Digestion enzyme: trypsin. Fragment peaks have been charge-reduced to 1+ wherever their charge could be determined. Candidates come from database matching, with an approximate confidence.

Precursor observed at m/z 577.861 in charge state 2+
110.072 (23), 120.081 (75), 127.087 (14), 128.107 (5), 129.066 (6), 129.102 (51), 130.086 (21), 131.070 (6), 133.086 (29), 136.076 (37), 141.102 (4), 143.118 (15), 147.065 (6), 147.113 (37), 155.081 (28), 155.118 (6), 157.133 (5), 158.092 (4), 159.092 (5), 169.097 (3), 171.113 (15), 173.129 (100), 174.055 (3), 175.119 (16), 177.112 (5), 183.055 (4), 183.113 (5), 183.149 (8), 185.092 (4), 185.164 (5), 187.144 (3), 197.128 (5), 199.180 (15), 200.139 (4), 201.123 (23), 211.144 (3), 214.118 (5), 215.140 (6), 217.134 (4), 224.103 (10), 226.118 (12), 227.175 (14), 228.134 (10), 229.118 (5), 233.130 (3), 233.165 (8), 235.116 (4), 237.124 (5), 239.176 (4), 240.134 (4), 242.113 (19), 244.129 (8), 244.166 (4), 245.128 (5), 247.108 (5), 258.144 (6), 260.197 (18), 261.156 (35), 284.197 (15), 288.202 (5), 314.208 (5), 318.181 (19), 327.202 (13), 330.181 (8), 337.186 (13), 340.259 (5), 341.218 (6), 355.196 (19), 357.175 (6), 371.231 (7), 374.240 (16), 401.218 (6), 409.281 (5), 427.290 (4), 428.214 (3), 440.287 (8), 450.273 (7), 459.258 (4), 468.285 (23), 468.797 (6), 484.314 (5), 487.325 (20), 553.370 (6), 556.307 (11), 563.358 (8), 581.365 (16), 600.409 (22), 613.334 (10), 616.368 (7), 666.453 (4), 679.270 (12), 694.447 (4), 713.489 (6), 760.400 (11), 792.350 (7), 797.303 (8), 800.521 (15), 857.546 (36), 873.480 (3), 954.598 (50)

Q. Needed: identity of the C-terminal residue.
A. Lysine, K.

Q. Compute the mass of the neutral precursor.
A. From (m/z − 1.00728) × 2 we get 1153.707 Da.

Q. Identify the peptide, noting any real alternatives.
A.
- SLPGSILLLNK: 0.99

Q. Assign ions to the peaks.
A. 147.113 y1+ | 261.156 y2+ | 374.240 y3+ | 487.325 y4+ | 600.409 y5+ | 713.489 y6+ | 800.521 y7+ | 857.546 y8+ | 954.598 y9+ | 201.123 b2+ | 355.196 b4+ | 129.102 y1-H2O+ | 130.086 y1-NH3+ | 244.129 y2-NH3+ | 468.797 y9-H2O++ | 183.113 b2-H2O+ | 337.186 b4-H2O+ | 173.129 a2+ | 327.202 a4+ | 224.103 int. PGS-H2O | 240.134 int. GSI-H2O | 242.113 int. PGS | 258.144 int. GSI | 314.208 int. SIL | 340.259 int. ILL | 341.218 int. LLN | 371.231 int. GSIL | 427.290 int. SILL | 468.285 int. PGSIL | 581.365 int. PGSILL